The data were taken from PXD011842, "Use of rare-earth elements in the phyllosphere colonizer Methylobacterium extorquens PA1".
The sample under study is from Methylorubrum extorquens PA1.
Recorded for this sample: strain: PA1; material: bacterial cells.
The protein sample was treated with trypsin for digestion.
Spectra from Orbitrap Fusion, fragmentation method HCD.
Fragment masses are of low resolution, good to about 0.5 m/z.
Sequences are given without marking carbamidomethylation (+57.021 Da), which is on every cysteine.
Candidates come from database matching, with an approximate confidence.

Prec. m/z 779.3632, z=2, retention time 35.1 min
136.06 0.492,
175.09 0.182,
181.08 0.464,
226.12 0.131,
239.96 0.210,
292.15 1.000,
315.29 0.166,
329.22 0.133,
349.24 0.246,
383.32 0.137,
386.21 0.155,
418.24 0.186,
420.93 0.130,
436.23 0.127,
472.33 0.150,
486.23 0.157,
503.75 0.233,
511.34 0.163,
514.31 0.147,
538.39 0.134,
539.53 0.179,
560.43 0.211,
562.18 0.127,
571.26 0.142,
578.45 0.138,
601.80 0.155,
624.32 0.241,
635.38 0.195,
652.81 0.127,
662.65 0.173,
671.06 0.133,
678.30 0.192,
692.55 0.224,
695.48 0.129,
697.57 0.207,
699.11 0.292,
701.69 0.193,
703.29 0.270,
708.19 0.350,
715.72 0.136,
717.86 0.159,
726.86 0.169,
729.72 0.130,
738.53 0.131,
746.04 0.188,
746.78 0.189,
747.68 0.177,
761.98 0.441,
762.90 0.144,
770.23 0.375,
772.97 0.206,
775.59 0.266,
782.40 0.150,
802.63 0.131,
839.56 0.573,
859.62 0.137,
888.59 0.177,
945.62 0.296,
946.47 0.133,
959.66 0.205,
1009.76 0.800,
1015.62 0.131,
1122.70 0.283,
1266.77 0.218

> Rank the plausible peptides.
1. YQGSLGIGM(ox)GQM(ox)QR (confidence 99%)

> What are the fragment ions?
175.09 is y1+; 292.15 is b2+; 349.24 is b3+; 418.24 is b4-H2O+; 436.23 is b4+; 560.43 is y4-H2O+; 562.18 is y10++; 578.45 is y4+; 635.38 is y5+; 770.23 is precursor-H2O++; 782.40 is y6+; 839.56 is y7+; 1009.76 is y9+; 1122.70 is y10+; 1266.77 is y12+

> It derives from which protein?
RND efflux transporter, MFP subunit (TK0001_0802, A0A1P8QN76), residues 222 to 235; number of other genes with the same peptide: 2.

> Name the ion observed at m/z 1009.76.
That's y9+ at m/z 1009.76, in other words the last 9 residues (GIGMGQMQR), charge 1+.